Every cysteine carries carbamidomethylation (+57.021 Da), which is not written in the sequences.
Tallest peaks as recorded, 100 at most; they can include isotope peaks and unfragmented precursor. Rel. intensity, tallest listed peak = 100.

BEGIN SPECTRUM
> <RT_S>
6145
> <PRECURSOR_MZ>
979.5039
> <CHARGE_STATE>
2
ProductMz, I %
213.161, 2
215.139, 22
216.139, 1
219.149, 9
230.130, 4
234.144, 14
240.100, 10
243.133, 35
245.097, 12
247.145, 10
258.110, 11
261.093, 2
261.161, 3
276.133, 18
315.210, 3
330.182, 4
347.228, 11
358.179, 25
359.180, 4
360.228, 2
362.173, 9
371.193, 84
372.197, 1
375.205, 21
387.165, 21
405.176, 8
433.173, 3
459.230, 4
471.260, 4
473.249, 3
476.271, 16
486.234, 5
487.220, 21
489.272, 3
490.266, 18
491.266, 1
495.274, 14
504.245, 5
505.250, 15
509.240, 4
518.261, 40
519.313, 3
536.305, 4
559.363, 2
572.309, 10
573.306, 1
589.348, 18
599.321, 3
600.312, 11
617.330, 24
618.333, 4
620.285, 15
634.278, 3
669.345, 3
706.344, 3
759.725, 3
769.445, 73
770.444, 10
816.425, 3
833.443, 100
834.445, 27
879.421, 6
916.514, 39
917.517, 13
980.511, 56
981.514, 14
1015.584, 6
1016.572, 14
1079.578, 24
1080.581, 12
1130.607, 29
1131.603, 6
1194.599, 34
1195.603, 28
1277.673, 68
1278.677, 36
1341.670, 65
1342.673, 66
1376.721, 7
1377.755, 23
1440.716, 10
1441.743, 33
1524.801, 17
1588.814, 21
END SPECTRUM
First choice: LEQFVFDVFPM[+15.9949]IELSK
Est. probability: 0.99
PTMs: oxidation on M11
Calculated mass: 1956.9907 Da
Error: +1.3 ppm
Bonds covered: 11 of 15
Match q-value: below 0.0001
Neutral mass: 1956.993 Da
Order taken from the database: L1-E2, V8-F9, P10-M11, S15-K16
Fragment ions: 234.14 y2 | 347.23 y3 | 476.27 y4 | 589.35 y5 | 833.44 y7 | 1079.58 y9 | 1194.60 y10 | 1341.67 y11 | 243.13 b2 | 371.19 b3 | 518.26 b4 | 617.33 b5 | 879.42 b7 | 769.45 y7-64 | 916.51 y8-64 | 1015.58 y9-64 | 1130.61 y10-64 | 1277.67 y11-64 | 599.32 b5-18 | 215.14 a2 | 490.27 a4 | 219.15 int(FV-28) | 240.10 int(EQ-18) | 245.10 int(PM[+15.9949]) | 247.15 int(FV) | 258.11 int(EQ) | 276.13 int(QF) | 358.18 int(PM[+15.9949]I) | 362.17 int(VFD) | 387.17 int(EQF-18) | 405.18 int(EQF) | 487.22 int(PM[+15.9949]IE) | 504.25 int(EQFV) | 505.25 int(FPM[+15.9949]I) | 509.24 int(FVFD) | 359.18 int(PM[+15.9949]I) isotope | 372.20 b3 isotope | 491.27 a4 isotope | 618.33 b5 isotope | 770.44 y7-64 isotope | 834.45 y7 isotope | 917.52 y8-64 isotope | 1080.58 y9 isotope | 1131.60 y10-64 isotope | 1195.60 y10 isotope | 1278.68 y11-64 isotope | 1342.67 y11 isotope

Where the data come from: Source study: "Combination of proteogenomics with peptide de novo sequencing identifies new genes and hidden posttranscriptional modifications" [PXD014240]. Sample organism: Sordaria macrospora. The sample: strain: R19027 (wild type); genotype: wild type; genome: PRJNA391581; material: mycelium; time: 7 days; medium: BMM liquid medium; method: trypsin digestion, pH 8. Digestion protease: trypsin.